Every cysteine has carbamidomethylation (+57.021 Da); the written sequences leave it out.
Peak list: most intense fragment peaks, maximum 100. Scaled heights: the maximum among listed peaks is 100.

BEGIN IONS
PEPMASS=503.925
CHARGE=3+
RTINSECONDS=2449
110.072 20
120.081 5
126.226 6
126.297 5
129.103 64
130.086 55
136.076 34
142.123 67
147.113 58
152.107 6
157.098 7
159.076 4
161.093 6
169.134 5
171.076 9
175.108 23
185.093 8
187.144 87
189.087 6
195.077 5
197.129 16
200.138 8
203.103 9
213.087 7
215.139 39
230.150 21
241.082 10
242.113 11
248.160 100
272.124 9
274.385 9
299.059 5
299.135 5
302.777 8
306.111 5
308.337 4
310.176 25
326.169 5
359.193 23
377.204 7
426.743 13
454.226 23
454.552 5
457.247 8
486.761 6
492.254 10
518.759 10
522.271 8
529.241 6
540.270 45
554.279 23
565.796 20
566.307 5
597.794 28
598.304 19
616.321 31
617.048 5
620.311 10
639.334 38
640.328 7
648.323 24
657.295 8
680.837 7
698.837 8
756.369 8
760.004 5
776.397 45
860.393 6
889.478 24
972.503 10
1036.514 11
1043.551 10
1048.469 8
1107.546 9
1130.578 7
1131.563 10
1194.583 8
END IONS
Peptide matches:
1. ITTSAM[Oxidation]LHVYETK | 0.99
Modifications: oxidation on M6 | Chemical formula: C66H108N16O22S | Calculated monoisotopic mass: 1508.7545 Da | Bonds covered: 12 of 12 | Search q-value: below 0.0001 | Protein match: Stretchin-Mlck, isoform R (Strn-Mlck, A1ZA73) | Protein positions: 1049-1061 | Observed mass: 1508.753 Da | Order not shown by the fragments: none
Matched peaks: 147.113 is y(1), 248.160 is y(2), 377.204 is y(3), 540.270 is y(4), 639.334 is y(5), 776.397 is y(6), 889.478 is y(7), 1036.514 is y(8), 518.759 is y(8)++, 1107.546 is y(9), 554.279 is y(9)++, 1194.583 is y(10), 597.794 is y(10)++, 648.323 is y(11)++, 698.837 is y(12)++, 215.139 is b(2), 129.103 is y(1)-H2O, 130.086 is y(1)-NH3, 230.150 is y(2)-H2O, 359.193 is y(3)-H2O, 486.761 is y(8)-CH4SO++, 1043.551 is y(9)-CH4SO, 1130.578 is y(10)-CH4SO, 565.796 is y(10)-CH4SO++, 616.321 is y(11)-CH4SO++, 197.129 is b(2)-H2O, 187.144 is a(2), 159.076 is internal-SA, 161.093 is internal-TS-CO, 171.076 is internal-TS-H2O, 175.108 is internal-TT-CO, 185.093 is internal-TT-H2O, 189.087 is internal-TS, 203.103 is internal-TT, 306.111 is internal-SAM[Oxidation], 529.241 is internal-HVYE, 110.072 is imm. H, 136.076 is imm. Y

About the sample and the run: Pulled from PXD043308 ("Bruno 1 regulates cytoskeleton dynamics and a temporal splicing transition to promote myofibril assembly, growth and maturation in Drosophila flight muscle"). Species: Drosophila melanogaster. Sample details: material: flight muscle. Proteolysis: trypsin. The measurements used Q Exactive HF as the mass spectrometer and HCD for fragmentation.